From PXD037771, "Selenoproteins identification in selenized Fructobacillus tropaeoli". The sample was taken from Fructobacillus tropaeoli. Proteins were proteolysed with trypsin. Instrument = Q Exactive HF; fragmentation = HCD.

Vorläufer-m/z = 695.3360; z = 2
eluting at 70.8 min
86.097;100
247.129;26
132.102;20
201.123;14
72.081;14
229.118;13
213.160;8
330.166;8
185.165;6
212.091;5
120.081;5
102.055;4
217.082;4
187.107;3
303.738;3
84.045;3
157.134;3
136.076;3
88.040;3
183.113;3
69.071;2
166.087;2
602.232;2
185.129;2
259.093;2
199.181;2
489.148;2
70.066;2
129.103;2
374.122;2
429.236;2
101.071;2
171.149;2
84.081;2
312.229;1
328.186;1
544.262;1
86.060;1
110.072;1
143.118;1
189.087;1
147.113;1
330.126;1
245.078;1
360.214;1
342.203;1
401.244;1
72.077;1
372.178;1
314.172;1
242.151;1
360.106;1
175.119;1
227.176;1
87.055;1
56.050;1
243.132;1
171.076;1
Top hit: TDLVDDEELIDL [99%]
Chemical formula: C59H96N12O26; Mass error: +1.1 ppm; Matched intensity: 76%; From protein: Elongation factor Tu (tuf, A0A3F3H228); Organism: Fructobacillus tropaeoli; Residues whose order the peaks leave open: T1-D2, D6-L9
Peak assignments:
132.102  y1
247.129  y2
360.214  y3
217.082  b2
330.166  b3
429.236  b4
544.262  b5
229.118  y2-H2O
342.203  y3-H2O
189.087  a2
185.165  internal LV-CO
199.181  internal LI-CO
213.160  internal LV
227.176  internal LI
243.132  internal EL
245.078  internal DE
259.093  internal EE
328.186  internal DLV
360.106  internal DDE
372.178  internal EEL
374.122  internal DEE
489.148  internal DDEE
72.081  immonium V
84.045  immonium E-H2O
86.097  immonium L/I
88.040  immonium D
102.055  immonium E